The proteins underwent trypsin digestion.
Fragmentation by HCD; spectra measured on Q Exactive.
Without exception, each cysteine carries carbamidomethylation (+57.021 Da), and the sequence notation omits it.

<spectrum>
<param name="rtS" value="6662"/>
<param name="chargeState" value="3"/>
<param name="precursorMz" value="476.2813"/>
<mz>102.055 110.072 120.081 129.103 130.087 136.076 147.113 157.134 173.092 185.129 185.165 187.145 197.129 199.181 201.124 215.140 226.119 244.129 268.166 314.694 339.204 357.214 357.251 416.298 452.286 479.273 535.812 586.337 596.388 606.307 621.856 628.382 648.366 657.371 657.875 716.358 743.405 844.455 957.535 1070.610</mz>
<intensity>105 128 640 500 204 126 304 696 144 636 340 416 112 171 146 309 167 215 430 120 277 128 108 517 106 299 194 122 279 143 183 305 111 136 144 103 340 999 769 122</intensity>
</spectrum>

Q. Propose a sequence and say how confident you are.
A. IAATILTS[Formyl]PDLRK
Conf.: 0.90

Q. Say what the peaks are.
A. 147.113 is y1+ +K | 416.298 is y3+ +LR | 628.382 is y5+ +PD | 314.694 is y5++ | 743.405 is y6+ +S[Formyl] | 844.455 is y7+ +T | 957.535 is y8+ +L | 479.273 is y8++ | 1070.610 is y9+ +I | 535.812 is y9++ | 586.337 is y10++ +T | 621.856 is y11++ +A | 657.371 is y12++ +A | 185.129 is b2+ +IA | 357.214 is b4+ +AT | 129.103 is y1-H2O+ | 130.087 is y1-NH3+ | 648.366 is y12-H2O++ | 339.204 is b4-H2O+ | 452.286 is b5-H2O+ | 157.134 is a2+ | 173.092 is int(AT) | 187.145 is int(TI-CO) | 197.129 is int(TI-H2O) | 215.140 is int(TI) | 226.119 is int(AAT-H2O) | 244.129 is int(AAT) | 657.875 is y12++ 13C

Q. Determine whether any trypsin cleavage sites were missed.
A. Cleavage was missed after R12, for a total of 1.